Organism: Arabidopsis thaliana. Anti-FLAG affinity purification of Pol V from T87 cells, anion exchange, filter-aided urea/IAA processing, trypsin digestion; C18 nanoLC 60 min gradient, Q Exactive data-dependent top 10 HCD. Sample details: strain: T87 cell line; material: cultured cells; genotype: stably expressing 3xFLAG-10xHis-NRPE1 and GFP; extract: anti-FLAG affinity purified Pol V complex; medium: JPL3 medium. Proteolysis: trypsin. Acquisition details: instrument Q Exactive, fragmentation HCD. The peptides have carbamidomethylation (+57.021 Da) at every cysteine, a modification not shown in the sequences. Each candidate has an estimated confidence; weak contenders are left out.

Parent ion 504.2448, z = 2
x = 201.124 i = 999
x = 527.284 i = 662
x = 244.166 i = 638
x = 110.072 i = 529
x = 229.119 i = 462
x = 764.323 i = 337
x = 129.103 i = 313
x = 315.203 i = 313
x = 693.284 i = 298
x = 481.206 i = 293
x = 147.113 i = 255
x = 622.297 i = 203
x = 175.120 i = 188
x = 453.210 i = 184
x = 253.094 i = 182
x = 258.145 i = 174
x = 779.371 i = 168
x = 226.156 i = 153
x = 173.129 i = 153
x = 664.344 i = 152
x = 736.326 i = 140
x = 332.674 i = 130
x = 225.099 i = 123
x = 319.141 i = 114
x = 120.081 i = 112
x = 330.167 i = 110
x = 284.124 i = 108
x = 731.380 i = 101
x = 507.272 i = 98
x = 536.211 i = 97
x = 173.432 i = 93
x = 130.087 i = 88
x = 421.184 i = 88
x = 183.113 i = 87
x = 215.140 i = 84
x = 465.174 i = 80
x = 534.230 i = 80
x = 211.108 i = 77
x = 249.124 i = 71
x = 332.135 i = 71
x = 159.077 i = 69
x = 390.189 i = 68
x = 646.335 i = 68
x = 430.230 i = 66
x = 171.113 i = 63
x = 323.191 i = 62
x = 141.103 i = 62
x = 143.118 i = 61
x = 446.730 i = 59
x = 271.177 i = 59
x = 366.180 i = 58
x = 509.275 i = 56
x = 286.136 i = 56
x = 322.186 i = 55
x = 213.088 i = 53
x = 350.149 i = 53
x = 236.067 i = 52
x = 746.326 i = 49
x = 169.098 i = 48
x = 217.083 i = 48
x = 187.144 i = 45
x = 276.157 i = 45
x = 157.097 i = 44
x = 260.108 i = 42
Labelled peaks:
- 147.113: y1
- 244.166: y2
- 315.203: y3
- 430.230: y4
- 527.284: y5
- 664.344: y6
- 332.674: y6++
- 779.371: y7
- 390.189: y7++
- 446.730: y8++
- 229.119: b2
- 481.206: b4
- 693.284: b6
- 764.323: b7
- 129.103: y1-H2O
- 130.087: y1-NH3
- 226.156: y2-H2O
- 509.275: y5-H2O
- 646.335: y6-H2O
- 211.108: b2-H2O
- 201.124: a2
- 453.210: a4
- 736.326: a7
- 141.103: internal-AP-CO
- 169.098: internal-AP
- 213.088: internal-PD
- 225.099: internal-DH-CO
- 253.094: internal-DH
- 284.124: internal-PDA
- 350.149: internal-DHP
- 366.180: internal-LDH
- 421.184: internal-HPDA
- 465.174: internal-DHPD
- 110.072: imm. H
Hits:
* DLDHPDAPK	high, 99%
Modified residues: none
Molecular formula: C43H66N12O16
Precursor error: +3.0 ppm
Share of listed intensity explained: 74%
Bonds covered: 8 of 8
Peptide ends: one end was not made by the enzyme
Order not shown by the fragments: none